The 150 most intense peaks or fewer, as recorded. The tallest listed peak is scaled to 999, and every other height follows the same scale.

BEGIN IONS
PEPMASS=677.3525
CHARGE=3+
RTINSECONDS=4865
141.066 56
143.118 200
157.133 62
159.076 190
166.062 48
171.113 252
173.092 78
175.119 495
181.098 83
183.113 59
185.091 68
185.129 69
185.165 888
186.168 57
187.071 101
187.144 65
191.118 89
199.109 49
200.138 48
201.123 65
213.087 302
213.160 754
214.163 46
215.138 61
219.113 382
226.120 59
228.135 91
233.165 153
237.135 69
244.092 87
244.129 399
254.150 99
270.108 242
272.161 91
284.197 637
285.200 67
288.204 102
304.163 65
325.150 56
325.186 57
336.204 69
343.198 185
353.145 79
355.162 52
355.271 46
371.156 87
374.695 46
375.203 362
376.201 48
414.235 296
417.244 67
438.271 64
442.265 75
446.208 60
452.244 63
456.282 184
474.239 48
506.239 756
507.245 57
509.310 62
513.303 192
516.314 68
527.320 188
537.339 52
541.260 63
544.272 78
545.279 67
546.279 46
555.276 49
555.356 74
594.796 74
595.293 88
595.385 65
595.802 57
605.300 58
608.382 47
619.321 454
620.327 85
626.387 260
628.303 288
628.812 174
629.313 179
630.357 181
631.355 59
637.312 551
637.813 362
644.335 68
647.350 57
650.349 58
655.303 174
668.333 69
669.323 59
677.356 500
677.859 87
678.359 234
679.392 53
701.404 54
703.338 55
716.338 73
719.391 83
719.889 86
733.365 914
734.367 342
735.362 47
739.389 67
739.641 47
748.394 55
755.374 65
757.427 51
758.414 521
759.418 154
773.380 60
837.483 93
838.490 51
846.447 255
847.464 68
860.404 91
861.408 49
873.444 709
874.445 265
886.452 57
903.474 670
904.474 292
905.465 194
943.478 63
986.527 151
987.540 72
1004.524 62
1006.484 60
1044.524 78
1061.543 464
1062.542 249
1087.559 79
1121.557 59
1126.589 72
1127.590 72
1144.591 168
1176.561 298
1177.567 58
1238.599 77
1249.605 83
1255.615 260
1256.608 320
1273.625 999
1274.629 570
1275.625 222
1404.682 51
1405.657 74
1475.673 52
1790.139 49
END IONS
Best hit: IVAVTAAMPDGTGLNLMAER - 0.99
Molecular formula: C86H148N24O28S2; Calculated monoisotopic mass: 2029.0336 Da; Error: +1.0 ppm; Cleavages seen: 16 of 19; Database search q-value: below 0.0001; Order taken from the database: I1-V2, V4-A6
Labelled peaks: 175.12 y_1; 304.16 y_2; 375.20 y_3; 506.24 y_4; 619.32 y_5; 733.37 y_6; 846.45 y_7; 903.47 y_8; 452.24 y_8++; 1004.52 y_9; 1061.54 y_10; 1176.56 y_11; 1273.63 y_12; 637.31 y_12++; 1404.68 y_13; 213.16 b_2; 284.20 b_3; 555.36 b_6; 626.39 b_7; 757.43 b_8; 1127.59 b_12; 716.34 y_6-NH3; 886.45 y_8-NH3; 1044.52 y_10-NH3; 1255.62 y_12-H2O; 1256.61 y_12-NH3; 628.30 y_12-H2O++; 537.34 b_6-H2O; 608.38 b_7-H2O; 185.17 a_2; 677.36 p+++; 141.07 internal GT-H2O; 143.12 internal VA-CO; 159.08 internal GT; 171.11 internal VA; 173.09 internal TA; 183.11 internal VT-H2O; 185.09 internal PD-CO; 200.14 internal LN-CO; 201.12 internal VT; 213.09 internal PD; 226.12 internal TAA-H2O; 228.14 internal LN; 244.13 internal TAA; 254.15 internal AVT-H2O; 270.11 internal PDG; 272.16 internal AVT; 343.20 internal AVTA; 371.16 internal PDGT; 541.26 internal PDGTGL; 186.17 a_2 M+1; 214.16 b_2 M+1; 285.20 b_3 M+1; 507.25 y_4 M+1; 620.33 y_5 M+1; 637.81 y_12++ M+1; 734.37 y_6 M+1; 904.47 y_8 M+1; 1062.54 y_10 M+1; 1177.57 y_11 M+1; 1274.63 y_12 M+1; 1275.63 y_12 M+2

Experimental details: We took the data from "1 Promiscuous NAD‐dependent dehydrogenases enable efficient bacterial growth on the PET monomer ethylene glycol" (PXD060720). Species sampled: Paracoccus denitrificans SD1. The study asks which enzymes let Paracoccus denitrificans grow on the PET monomer ethylene glycol. Label-free whole-cell proteomics compared cells grown on ethylene glycol with cells grown on glyoxylate, and also profiled laboratory-evolved strains grown on ethylene glycol. The sample: material: cells. The digest was prepared with trypsin. Setup: Orbitrap Exploris 480, HCD.